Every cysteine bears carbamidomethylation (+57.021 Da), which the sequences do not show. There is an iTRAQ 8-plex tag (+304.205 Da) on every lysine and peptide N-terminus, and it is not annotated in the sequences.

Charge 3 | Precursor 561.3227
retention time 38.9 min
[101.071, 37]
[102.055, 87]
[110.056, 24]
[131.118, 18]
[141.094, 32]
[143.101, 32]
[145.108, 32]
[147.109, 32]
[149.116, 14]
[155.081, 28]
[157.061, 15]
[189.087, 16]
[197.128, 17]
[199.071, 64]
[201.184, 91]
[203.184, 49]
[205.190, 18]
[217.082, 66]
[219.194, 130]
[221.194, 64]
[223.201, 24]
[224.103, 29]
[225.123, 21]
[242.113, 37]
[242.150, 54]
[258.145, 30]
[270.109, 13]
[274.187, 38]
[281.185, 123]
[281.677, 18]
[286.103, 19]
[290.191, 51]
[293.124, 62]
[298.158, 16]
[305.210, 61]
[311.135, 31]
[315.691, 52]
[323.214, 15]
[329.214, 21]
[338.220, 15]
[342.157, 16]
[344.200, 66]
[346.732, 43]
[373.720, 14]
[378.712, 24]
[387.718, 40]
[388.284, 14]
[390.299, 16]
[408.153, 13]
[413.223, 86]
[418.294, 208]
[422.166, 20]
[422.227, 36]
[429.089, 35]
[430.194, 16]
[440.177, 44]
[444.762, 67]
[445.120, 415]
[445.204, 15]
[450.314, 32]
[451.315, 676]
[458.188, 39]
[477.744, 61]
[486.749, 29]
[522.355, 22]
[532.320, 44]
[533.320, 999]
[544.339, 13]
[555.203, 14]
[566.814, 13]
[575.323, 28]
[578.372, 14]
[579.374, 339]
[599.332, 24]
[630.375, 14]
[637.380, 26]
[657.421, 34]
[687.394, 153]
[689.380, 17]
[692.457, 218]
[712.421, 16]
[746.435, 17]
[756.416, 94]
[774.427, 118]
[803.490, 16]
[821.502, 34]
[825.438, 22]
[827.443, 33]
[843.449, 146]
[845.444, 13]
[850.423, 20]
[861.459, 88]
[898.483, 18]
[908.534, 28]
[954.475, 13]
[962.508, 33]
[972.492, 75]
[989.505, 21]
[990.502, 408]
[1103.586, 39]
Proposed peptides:
1) LDPGSSELQK (confidence 0.99)
Formula: C59[13C]14H124N18[15N]2O24
Error: -2.7 ppm
Share of listed intensity explained: 65%
Bonds covered: 9 of 9
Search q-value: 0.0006
From protein: Fatty acid synthase (Fasn, P12785)
Neutral mass: 1680.946 Da
Fragment matches:
| m/z | ion |
|---|---|
| 101.071 | immonium Q |
| 102.055 | immonium E |
| 155.081 | int(PG) |
| 189.087 | int(SE-CO) |
| 199.071 | int(SE-H2O) |
| 217.082 | int(SE) |
| 224.103 | int(PGS-H2O) |
| 242.113 | int(PGS) |
| 242.150 | int(LQ) |
| 270.109 | int(DPG) |
| 281.677 | y2-NH3(2+) |
| 290.191 | y2(2+) |
| 305.210 | intact tag |
| 338.220 | y3-NH3(2+) |
| 346.732 | y3(2+) |
| 390.299 | a1 |
| 418.294 | b1 |
| 422.227 | y9(3+) |
| 451.315 | y1 |
| 458.188 | int(PGSSE) |
| 533.320 | b2 |
| 566.814 | y8-NH3(2+) |
| 575.323 | y8(2+) |
| 579.374 | y2 |
| 630.375 | b3 |
| 687.394 | b4 |
| 692.457 | y3 |
| 746.435 | a5 |
| 756.416 | b5-H2O |
| 774.427 | b5 |
| 803.490 | y4-H2O |
| 821.502 | y4 |
| 843.449 | b6-H2O |
| 861.459 | b6 |
| 908.534 | y5 |
| 962.508 | a7 |
| 972.492 | b7-H2O |
| 990.502 | b7 |
| 1103.586 | b8 |

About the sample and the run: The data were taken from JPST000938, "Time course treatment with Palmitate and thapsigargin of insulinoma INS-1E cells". The origin of the sample is Rattus rattus. Conditions of this sample: material: INS-1E insulinoma cells; strain: INS-1E. Peptides were generated by digestion with trypsin. How were the spectra acquired? On LTQ Orbitrap Velos, using HCD.